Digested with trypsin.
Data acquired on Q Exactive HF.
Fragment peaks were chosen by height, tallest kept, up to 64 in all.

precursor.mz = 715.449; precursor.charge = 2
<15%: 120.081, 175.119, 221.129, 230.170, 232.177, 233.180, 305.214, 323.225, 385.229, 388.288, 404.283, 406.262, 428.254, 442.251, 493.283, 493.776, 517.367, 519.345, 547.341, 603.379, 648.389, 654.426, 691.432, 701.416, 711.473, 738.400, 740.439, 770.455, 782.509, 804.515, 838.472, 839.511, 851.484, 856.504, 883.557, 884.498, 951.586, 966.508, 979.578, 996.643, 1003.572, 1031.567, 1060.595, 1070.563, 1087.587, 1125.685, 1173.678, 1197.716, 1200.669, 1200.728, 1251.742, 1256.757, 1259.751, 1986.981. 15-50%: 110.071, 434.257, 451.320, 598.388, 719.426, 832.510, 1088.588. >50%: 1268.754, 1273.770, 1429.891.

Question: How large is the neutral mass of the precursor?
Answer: Neutral mass: 1428.883 Da; formula: (m/z − 1.00728) × 2.

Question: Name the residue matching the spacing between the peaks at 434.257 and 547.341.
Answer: The match is leucine or isoleucine (L/I): gap 113.084, residue mass 113.084.

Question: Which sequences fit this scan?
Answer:
#1 [TMTpro]-ELTALFK[TMTpro]: near certain

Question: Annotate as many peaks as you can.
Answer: p at 1429.891, b5 at 832.510, b4 at 719.426, b1 at 434.257, y1 at 451.320, y2 at 598.388, b3 at 648.389, y3 at 711.473, b6 at 979.578, y4 at 782.509, b2 at 547.341, y5 at 883.557, Imm-F at 120.081, y6 at 996.643, whole tag at 305.214, a1 at 406.262, b4-H2O at 701.416, a5 at 804.515, a4 at 691.432, a6 at 951.586, a2 at 519.345

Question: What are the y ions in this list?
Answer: y1, y2, y3, y4, y5 and y6.

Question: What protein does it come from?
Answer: ArfGAP with SH3 domain, ankyrin repeat and PH domain 2 (Asap2, A0A8I6GLF1), residues 107 to 113.

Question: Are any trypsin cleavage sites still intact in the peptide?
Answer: The peptide contains none.

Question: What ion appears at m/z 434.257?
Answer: What appears at m/z 434.257 is b1, namely the first residue (E), charge 1+.